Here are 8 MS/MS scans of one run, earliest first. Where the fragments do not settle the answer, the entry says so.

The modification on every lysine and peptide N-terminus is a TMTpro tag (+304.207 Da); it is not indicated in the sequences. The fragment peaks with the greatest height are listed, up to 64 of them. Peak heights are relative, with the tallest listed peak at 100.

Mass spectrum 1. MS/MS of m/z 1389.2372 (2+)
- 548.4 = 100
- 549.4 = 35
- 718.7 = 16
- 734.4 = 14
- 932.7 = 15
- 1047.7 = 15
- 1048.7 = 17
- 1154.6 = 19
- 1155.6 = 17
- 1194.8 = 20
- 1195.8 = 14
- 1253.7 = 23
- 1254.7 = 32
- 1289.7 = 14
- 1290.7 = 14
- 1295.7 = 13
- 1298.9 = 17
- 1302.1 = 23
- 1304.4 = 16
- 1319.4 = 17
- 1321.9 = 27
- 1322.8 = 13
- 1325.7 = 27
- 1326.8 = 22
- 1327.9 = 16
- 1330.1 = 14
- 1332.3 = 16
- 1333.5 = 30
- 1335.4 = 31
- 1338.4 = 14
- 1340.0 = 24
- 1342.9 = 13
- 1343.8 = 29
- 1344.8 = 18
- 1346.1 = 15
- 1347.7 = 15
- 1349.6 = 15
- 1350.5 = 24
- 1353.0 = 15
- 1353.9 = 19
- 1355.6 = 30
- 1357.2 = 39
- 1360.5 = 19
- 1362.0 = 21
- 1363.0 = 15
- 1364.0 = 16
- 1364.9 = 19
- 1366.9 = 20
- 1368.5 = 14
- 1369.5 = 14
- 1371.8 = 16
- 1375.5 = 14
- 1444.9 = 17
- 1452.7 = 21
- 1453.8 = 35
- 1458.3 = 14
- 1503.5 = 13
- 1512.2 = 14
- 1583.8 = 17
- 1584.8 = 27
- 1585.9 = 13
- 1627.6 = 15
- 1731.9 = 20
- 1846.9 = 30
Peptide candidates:
#1 NSEVYQEVQAMFDTLGIPK	99%
PTMs: only the fixed ones
Formula: C112[13C]14H199N25[15N]4O38S
Precursor mass error: -0.1 ppm
Residues whose order the peaks leave open: N1-V4, Y5-E7, Q9-A10, T14-I17, P18-K19
Fragment annotation: 548.4 y(2) | 549.4 y(2) 13C | 734.4 b(4) | 932.7 y(6) | 1047.7 y(7) | 1154.6 b(7) | 1155.6 b(7) 13C | 1194.8 y(8) | 1195.8 y(8) 13C | 1253.7 b(8) | 1325.7 y(9) | 1326.8 y(9) 13C | 1452.7 b(10) | 1583.8 b(11)

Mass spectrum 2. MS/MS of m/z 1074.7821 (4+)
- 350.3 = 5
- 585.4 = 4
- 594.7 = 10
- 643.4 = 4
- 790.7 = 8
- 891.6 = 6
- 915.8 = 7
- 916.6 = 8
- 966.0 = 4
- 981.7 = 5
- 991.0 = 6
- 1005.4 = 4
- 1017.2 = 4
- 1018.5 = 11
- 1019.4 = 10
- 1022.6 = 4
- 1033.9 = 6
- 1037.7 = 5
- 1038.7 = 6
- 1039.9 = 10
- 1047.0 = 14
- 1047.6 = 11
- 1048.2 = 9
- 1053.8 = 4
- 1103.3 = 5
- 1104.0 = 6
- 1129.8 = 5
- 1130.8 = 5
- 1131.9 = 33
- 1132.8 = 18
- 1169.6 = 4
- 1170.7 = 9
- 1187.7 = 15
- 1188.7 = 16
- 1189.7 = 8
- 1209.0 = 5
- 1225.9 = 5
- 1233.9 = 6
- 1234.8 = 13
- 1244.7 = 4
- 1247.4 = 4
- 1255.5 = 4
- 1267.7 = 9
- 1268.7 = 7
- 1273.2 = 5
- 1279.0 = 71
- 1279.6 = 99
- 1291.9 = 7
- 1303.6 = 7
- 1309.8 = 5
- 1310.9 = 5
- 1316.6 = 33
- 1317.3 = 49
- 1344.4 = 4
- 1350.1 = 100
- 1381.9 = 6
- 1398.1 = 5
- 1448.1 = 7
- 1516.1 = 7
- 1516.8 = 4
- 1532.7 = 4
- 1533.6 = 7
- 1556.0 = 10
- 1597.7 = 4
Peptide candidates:
#1 TLSAISSSTDPTSYDGFGPFMPGFDIIPYNDLPALER	60%
Fragment annotation: 585.4 y(5) | 594.7 y(10)++ | 790.7 b(5) | 1037.7 b(18)-H2O++ | 1047.0 b(18)++ | 1103.3 y(19)++ | 1131.9 y(20)++ | 1169.6 y(10)-H2O | 1170.7 y(10)-NH3 | 1187.7 y(10) | 1267.7 b(10) | 1268.7 b(10) 13C

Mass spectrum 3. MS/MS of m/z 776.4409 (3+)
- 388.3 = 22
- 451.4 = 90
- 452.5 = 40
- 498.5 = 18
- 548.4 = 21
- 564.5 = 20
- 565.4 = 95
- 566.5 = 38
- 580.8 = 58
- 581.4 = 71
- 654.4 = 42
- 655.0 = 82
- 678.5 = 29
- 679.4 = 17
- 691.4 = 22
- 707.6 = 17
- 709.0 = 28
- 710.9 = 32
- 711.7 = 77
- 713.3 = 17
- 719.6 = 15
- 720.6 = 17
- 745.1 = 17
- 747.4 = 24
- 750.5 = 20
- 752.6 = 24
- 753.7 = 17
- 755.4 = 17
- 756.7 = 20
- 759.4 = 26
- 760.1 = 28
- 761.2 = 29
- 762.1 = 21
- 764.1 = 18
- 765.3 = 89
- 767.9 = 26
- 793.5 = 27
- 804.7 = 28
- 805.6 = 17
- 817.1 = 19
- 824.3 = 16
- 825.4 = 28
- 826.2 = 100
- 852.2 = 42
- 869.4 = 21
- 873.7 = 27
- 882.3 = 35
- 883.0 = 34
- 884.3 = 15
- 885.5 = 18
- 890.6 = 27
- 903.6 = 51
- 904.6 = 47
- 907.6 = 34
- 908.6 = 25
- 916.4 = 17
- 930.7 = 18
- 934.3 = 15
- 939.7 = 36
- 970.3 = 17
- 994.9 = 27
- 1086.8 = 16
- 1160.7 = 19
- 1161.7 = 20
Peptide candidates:
#1 SAVELVQEFLNDLNK	99%
PTMs: only the fixed ones
Formula: C92[13C]14H173N21[15N]4O32
Precursor mass error: -0.9 ppm
Residues whose order the peaks leave open: S1-E4, Q7-E8
Fragment annotation: 451.4 y(1) | 548.4 y(2)-NH3 | 565.4 y(2) | 566.5 y(2) 13C | 580.8 b(8)++ | 654.4 b(9)++ | 678.5 y(3) | 691.4 b(4) | 710.9 b(10)++ | 713.3 y(9)++ | 767.9 b(11)++ | 793.5 y(4) | 804.7 b(5) | 805.6 b(5) 13C | 825.4 b(12)++ | 882.3 b(13)++ | 890.6 y(5)-NH3 | 903.6 b(6) | 907.6 y(5) | 908.6 y(5) 13C | 1160.7 b(8)

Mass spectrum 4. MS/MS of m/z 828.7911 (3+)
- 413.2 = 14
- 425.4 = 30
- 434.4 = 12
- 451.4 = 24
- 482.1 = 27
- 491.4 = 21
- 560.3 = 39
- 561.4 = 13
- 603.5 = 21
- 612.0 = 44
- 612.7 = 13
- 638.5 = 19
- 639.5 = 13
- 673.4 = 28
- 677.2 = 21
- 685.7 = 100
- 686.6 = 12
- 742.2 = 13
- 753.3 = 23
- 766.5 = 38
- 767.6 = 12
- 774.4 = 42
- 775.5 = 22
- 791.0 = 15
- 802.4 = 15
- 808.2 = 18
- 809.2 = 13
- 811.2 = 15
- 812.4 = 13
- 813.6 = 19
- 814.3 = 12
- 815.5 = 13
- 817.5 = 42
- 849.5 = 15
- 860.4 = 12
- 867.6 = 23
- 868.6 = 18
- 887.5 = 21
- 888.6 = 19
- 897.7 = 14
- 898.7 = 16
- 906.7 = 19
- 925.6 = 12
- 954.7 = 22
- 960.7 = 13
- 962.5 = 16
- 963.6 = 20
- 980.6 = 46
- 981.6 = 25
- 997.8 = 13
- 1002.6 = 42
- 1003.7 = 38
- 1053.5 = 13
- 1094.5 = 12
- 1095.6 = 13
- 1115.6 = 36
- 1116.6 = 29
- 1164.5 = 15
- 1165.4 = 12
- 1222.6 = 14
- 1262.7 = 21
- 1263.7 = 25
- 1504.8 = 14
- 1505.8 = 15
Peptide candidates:
#1 SVFQTINQFLDLTLFTHR	99%
PTMs: only the fixed ones
Formula: C109[13C]7H179N27[15N]2O31
Precursor mass error: +0.7 ppm
Residues whose order the peaks leave open: S1-V2, T16-R18
Fragment annotation: 413.2 y(3) | 491.4 b(2) | 560.3 y(4) | 561.4 y(4) 13C | 612.0 b(8)++ | 638.5 b(3) | 673.4 y(5) | 685.7 b(9)++ | 742.2 b(10)++ | 766.5 b(4) | 767.6 b(4) 13C | 774.4 y(6) | 775.5 y(6) 13C | 849.5 b(5)-H2O | 867.6 b(5) | 887.5 y(7) | 897.7 b(13)-H2O++ | 906.7 b(13)++ | 980.6 b(6) | 981.6 b(6) 13C | 997.8 y(16)++ | 1002.6 y(8) | 1094.5 b(7) | 1115.6 y(9) | 1116.6 y(9) 13C | 1222.6 b(8) | 1262.7 y(10) | 1504.8 y(12) | 1505.8 y(12) 13C

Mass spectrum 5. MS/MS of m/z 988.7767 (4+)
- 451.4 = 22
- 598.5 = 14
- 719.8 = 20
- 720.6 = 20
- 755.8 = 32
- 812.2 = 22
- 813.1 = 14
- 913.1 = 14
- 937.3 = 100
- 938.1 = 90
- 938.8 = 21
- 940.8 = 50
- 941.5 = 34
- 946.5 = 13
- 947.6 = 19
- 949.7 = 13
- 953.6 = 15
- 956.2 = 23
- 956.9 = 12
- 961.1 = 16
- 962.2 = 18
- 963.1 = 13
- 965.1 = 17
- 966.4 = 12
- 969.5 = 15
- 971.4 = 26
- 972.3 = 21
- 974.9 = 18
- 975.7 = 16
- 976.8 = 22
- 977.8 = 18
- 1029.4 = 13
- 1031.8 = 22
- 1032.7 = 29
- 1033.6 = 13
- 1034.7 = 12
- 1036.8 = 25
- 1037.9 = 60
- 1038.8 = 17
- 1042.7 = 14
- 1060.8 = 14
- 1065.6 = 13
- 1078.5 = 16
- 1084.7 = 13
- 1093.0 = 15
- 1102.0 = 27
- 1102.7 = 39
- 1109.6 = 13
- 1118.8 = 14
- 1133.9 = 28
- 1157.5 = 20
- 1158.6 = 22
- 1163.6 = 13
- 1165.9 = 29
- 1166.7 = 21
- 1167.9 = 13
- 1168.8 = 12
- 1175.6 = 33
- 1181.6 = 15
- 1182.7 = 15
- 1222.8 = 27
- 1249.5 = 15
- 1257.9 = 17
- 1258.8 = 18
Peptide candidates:
#1 ELLSEASFQEALQESIPDIQAHEWVPLWLLR	90%
PTMs: only the fixed ones
Formula: C176[13C]7H280N42[15N]2O53
Precursor mass error: +0.9 ppm
Residues whose order the peaks leave open: E1-A6, S7-F8, Q9-E10, A11-L12, E14-I16, P17-R31
Fragment annotation: 937.3 y(15)++ | 947.6 b(6) | 1065.6 y(8)-NH3 | 1102.0 y(18)++ | 1163.6 b(8)-H2O | 1165.9 y(19)++ | 1181.6 b(8) | 1257.9 y(21)++

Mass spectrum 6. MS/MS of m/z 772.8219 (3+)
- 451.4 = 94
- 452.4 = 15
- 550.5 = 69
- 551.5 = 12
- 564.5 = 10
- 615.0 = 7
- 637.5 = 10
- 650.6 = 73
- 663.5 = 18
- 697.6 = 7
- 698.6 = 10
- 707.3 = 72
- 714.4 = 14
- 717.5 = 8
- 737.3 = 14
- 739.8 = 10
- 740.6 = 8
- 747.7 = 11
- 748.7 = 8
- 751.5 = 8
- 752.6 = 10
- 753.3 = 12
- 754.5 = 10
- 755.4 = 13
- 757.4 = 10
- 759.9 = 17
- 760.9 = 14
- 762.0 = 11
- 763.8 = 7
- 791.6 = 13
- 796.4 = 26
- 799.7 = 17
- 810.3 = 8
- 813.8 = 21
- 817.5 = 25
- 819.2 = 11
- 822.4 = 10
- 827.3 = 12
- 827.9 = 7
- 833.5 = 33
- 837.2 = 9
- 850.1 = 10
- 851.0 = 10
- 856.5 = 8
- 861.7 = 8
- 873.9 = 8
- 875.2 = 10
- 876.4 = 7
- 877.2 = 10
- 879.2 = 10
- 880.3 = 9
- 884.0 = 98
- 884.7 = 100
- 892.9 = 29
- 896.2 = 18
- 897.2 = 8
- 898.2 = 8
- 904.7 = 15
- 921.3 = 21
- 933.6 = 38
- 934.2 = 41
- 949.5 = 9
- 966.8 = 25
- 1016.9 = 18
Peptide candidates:
#1 LAGLLDLNNAILQLVK	90%
PTMs: only the fixed ones
Formula: C94[13C]14H188N22[15N]4O28
Precursor mass error: +0.1 ppm
Residues whose order the peaks leave open: L1-N9
Fragment annotation: 451.4 y(1) | 452.4 y(1) 13C | 550.5 y(2) | 551.5 y(2) 13C | 615.0 b(9)++ | 650.6 b(10)++ | 663.5 y(3) | 707.3 b(11)++ | 763.8 b(12)++ | 791.6 y(4) | 827.9 b(13)++ | 884.0 b(14)++ | 904.7 y(5) | 933.6 b(15)++

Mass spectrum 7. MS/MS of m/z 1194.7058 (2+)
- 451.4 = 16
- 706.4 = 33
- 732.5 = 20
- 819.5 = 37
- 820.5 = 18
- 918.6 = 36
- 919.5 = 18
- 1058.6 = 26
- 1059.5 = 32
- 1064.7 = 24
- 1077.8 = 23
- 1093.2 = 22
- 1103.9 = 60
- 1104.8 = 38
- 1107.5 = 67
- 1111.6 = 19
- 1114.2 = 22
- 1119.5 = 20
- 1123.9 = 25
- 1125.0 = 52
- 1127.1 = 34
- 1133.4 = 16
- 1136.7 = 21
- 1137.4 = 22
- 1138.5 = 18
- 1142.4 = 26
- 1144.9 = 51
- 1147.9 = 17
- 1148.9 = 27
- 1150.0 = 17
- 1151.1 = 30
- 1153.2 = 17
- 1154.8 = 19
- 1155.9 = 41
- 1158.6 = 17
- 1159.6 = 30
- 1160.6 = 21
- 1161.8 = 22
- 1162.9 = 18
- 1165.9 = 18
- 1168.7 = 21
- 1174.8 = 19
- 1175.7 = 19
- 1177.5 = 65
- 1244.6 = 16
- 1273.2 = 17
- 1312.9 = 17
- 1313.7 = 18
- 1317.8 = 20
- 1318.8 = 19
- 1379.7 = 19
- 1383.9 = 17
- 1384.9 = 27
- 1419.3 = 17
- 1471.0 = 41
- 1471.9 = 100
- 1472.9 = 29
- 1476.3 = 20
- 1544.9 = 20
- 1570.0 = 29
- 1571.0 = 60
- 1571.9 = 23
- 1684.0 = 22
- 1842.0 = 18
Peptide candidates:
#1 NESAIVSAIQILLTLLETR	90%
PTMs: only the fixed ones
Formula: C100[13C]7H187N25[15N]2O33
Precursor mass error: +0.4 ppm
Residues whose order the peaks leave open: N1-A4, I9-Q10, T14-R19
Fragment annotation: 706.4 b(4) | 732.5 y(6) | 819.5 b(5) | 820.5 b(5) 13C | 918.6 b(6) | 919.5 b(6) 13C | 1058.6 b(8)-H2O | 1059.5 b(8)-NH3 | 1312.9 y(11) | 1317.8 b(10) | 1318.8 b(10) 13C | 1383.9 y(12) | 1471.0 y(13) | 1570.0 y(14)

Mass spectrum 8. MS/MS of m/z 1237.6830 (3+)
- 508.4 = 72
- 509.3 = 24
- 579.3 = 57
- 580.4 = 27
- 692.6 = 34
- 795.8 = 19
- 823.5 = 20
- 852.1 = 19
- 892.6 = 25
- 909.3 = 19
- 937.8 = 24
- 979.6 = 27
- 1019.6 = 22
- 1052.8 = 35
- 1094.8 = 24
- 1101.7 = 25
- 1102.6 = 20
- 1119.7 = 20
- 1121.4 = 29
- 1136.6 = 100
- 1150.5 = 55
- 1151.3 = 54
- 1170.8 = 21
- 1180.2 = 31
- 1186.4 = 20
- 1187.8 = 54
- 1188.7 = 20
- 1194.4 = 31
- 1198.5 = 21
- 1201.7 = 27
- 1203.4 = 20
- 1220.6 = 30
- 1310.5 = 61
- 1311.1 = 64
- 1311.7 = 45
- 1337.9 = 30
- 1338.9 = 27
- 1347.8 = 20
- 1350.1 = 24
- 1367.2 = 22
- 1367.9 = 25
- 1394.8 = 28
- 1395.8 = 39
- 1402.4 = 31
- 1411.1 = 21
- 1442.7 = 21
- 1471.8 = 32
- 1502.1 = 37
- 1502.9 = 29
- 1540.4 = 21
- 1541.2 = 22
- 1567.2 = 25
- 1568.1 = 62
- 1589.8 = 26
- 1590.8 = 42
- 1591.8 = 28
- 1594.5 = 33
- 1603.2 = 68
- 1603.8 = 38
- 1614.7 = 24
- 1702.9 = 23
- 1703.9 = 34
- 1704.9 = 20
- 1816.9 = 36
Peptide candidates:
#1 GFDQAPVVDEAGVILGMVTLGNMLSSLLAGK	90%
PTMs: only the fixed ones
Formula: C153[13C]14H278N36[15N]4O49S2
Precursor mass error: -0.3 ppm
Residues whose order the peaks leave open: G1-A5, P6-V7, V8-V13, L15-L20, N22-M23, S26-L27, G30-K31
Fragment annotation: 508.4 y(2) | 579.3 y(3) | 580.4 y(3) 13C | 692.6 y(4) | 823.5 b(5) | 852.1 b(14)++ | 892.6 y(6) | 979.6 y(7) | 1019.6 b(7) | 1101.7 b(8)-NH3 | 1150.5 b(20)-H2O++ | 1187.8 b(21)++ | 1310.5 b(23)++ | 1337.9 y(10) | 1338.9 y(10) 13C | 1367.2 b(24)++ | 1394.8 y(11) | 1567.2 b(28)++ | 1589.8 b(13) | 1702.9 b(14)

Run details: Taxonomy: Homo sapiens. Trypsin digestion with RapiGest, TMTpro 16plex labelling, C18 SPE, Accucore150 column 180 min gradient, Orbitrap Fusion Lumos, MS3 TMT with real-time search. Sample details: strain: HEK293T; material: cultured cells; extract: AHA-labelled newly synthesized proteins, streptavidin enrichment. Protease for the digest: trypsin. Mass spectrometer: Orbitrap Fusion Lumos. Fragmentation method: CID. Fragments were measured at unit resolution, so match them within 0.5 m/z.